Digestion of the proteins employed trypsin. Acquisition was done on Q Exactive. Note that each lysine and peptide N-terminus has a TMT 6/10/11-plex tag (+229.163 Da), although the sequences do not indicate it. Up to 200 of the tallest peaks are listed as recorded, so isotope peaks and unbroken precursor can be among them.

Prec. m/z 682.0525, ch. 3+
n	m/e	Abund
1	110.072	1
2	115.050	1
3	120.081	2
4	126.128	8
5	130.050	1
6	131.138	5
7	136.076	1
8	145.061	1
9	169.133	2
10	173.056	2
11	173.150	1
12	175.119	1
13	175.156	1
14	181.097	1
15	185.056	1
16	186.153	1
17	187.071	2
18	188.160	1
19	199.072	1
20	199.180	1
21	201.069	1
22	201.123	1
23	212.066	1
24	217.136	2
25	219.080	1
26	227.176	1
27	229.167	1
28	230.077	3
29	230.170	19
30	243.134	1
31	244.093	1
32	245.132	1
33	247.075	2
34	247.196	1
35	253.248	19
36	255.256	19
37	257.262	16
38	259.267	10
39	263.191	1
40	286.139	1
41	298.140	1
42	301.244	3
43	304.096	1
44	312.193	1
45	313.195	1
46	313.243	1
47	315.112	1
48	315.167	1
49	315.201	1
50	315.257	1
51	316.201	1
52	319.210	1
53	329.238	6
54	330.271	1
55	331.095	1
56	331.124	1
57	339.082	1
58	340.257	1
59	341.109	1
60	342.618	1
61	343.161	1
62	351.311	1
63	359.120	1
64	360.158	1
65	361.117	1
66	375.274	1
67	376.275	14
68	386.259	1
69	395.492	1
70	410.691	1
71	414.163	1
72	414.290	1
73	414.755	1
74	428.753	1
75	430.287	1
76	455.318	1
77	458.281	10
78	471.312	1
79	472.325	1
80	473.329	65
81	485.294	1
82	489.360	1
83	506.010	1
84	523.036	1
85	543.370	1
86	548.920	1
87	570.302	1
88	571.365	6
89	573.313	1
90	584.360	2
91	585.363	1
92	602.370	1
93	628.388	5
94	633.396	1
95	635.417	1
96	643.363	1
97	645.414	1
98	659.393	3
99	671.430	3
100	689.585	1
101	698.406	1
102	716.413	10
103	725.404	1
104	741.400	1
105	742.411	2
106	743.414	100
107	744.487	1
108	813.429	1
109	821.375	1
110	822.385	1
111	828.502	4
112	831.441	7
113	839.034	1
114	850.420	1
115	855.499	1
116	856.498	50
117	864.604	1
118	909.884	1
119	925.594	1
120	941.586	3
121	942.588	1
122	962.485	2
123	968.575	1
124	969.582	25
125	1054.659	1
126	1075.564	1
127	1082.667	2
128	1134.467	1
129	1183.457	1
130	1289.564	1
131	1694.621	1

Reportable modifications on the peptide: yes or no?
None.

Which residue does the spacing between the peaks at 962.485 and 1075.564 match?
gap=113.079; residue=leucine or isoleucine (L/I); residue mass=113.084

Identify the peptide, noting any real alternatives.
VELGDILLMDGGEPK (99%)

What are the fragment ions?
m/z 743.414: b5
m/z 473.329: y2
m/z 856.498: b6
m/z 969.582: b7
m/z 230.170: cleaved tag
m/z 376.275: y1
m/z 458.281: b2
m/z 716.413: y5
m/z 126.128: tag reporter
m/z 831.441: y6
m/z 329.238: b1
m/z 571.365: b3
m/z 628.388: b4
m/z 131.138: tag reporter
m/z 828.502: a6
m/z 301.244: a1
m/z 659.393: y4
m/z 230.077: int DGG
m/z 941.586: a7
m/z 1082.667: b8
m/z 173.056: int GD
m/z 962.485: y7
m/z 584.360: y3-18
m/z 187.071: int GE
m/z 217.136: int LM-28
m/z 247.075: int MD
m/z 430.287: a2
m/z 199.180: int IL-28
m/z 304.096: int MDG
m/z 602.370: y3
m/z 543.370: a3
m/z 244.093: int GGE
m/z 286.139: int LGD
m/z 360.158: int LMD
m/z 725.404: b5-18
m/z 227.176: int IL
m/z 115.050: int GG
m/z 359.120: int DGGE
m/z 219.080: int MD-28
m/z 245.132: int LM
m/z 1075.564: y8
m/z 455.318: y2-18
m/z 813.429: y6-18
m/z 243.134: int EL
m/z 698.406: y5-18
m/z 361.117: int MDGG
m/z 145.061: int GD-28
m/z 340.257: int ILL
m/z 942.588: a7+i
m/z 585.363: y3-18+i

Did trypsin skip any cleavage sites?
No, none.

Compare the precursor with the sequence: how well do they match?
The calculated m/z is 682.0515, so the error is +1.4 ppm.